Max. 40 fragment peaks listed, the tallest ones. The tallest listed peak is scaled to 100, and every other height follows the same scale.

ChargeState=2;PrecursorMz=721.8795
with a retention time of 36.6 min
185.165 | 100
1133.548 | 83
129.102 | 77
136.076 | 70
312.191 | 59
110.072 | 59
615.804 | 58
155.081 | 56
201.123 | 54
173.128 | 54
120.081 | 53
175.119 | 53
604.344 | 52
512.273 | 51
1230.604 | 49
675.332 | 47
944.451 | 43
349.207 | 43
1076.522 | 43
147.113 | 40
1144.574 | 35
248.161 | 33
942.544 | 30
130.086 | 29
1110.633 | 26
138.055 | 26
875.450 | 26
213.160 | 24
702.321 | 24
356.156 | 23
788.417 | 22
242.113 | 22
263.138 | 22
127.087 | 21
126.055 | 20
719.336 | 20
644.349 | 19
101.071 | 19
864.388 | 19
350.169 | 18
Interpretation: VIPGSNSLYYTTK, confident, 99%
Mods: none
Monoisotopic mass: 1441.7453 Da
Precursor mass error: -0.6 ppm
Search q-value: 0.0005
Specificity: one end was not made by the enzyme
Residues the ladder does not order: V1-I2, S5-N6
Identified fragments:
  127.087 internal PG-28
  129.102 y1-18
  130.086 y1-17
  136.076 imm(Y)
  147.113 y1
  155.081 internal PG
  173.128 internal SL-28
  185.165 a2
  201.123 internal SL
  213.160 b2
  242.113 internal PGS
  248.161 y2
  349.207 y3
  356.156 internal PGSN
  512.273 y4
  615.804 y11^2
  675.332 y5
  788.417 y6
  875.450 y7
  1076.522 y9
  1133.548 y10
  1230.604 y11

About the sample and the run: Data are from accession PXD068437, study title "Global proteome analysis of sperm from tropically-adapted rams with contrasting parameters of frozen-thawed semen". Source species: Ovis aries. Sample conditions: strain: hair sheep. Proteins were proteolysed with trypsin. Mass spectrometer used: Q Exactive Plus.